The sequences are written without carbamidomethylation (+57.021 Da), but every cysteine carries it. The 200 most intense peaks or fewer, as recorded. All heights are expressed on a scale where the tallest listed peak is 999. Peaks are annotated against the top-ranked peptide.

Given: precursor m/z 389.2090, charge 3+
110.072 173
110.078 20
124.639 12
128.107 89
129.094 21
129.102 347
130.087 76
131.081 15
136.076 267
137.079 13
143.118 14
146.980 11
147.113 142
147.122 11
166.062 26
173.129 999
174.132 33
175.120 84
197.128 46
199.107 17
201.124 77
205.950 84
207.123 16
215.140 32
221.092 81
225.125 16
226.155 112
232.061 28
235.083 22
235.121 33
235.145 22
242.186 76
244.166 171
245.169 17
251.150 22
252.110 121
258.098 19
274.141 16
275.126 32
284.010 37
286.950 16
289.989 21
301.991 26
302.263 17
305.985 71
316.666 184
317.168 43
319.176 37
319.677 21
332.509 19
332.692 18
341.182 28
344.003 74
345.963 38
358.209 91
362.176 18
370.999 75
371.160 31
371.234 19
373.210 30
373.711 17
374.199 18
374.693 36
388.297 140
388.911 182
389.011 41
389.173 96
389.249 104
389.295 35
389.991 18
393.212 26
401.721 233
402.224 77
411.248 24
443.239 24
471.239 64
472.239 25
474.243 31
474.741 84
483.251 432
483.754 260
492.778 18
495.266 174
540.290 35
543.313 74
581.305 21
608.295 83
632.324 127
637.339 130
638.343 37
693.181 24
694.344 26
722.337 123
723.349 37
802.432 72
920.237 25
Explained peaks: 147.113 y1 +K; 244.166 y2 +P; 358.209 y3 +N; 495.266 y4 +H; 632.324 y5 +H; 316.666 y5++; 373.210 y6++ +L; 802.432 y7 +G; 401.721 y7++; 483.251 y8++ +Y; 201.124 b2 +SI; 129.102 y1-H2O; 130.087 y1-NH3; 226.155 y2-H2O; 341.182 y3-NH3; 393.212 y7-NH3++; 474.741 y8-NH3++; 173.129 a2; 221.092 int(YG); 251.150 int(LH); 252.110 int(HN); 275.126 int(HH); 471.239 int(YGLH); 110.072 imm. H; 136.076 imm. Y; 137.079 imm. Y 13C; 174.132 a2 13C; 245.169 y2 13C; 317.168 y5++ 13C; 373.711 y6++ 13C; 402.224 y7++ 13C; 472.239 int(YGLH) 13C; 483.754 y8++ 13C
Sequences that fit:
#1 SIYGLHHNPK 99%
Formula: C53H80N16O14 | Calculated mass: 1164.6040 Da | Explained intensity: 64% | Bonds covered: 8 of 9 | Measured neutral mass: 1164.605 Da

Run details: Taxon: Homo sapiens. Ion dissociation was performed by HCD.